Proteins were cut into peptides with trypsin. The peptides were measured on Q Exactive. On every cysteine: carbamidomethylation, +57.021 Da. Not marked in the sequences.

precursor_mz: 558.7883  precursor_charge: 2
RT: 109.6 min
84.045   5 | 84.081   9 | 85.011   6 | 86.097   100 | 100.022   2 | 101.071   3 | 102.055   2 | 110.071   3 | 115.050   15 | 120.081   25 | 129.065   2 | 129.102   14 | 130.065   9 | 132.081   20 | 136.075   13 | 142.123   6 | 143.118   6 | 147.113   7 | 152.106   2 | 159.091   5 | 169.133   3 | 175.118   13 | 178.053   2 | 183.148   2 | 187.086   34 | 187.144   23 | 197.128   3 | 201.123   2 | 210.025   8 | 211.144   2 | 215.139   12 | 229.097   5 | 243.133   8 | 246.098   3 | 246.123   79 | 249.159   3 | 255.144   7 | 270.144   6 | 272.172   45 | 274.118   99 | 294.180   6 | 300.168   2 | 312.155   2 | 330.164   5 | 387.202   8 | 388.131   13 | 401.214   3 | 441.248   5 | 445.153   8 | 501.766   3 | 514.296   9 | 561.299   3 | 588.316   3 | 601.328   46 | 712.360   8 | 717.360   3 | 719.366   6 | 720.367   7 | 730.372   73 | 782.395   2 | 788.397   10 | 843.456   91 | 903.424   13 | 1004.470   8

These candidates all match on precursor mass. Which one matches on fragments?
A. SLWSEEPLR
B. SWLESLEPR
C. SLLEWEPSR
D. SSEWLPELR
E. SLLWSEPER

B
Matched b and y ions per candidate: 5 for A, 9 for B, 2 for C, 2 for D and 3 for E.

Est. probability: 99%
Peaks accounted for:
  84.045 E-H2O immonium
  86.097 L/I immonium
  102.055 E immonium
  159.091 W immonium
  175.118 y_1
  201.123 int. SL
  215.139 int. LE-CO
  243.133 int. LE
  246.123 a_2
  255.144 y_2-NH3
  272.172 y_2
  274.118 b_2
  300.168 int. WL
  312.155 int. LES-H2O
  330.164 int. LES
  387.202 b_3
  401.214 y_3
  514.296 y_4
  601.328 y_5
  712.360 y_6-H2O
  730.372 y_6
  843.456 y_7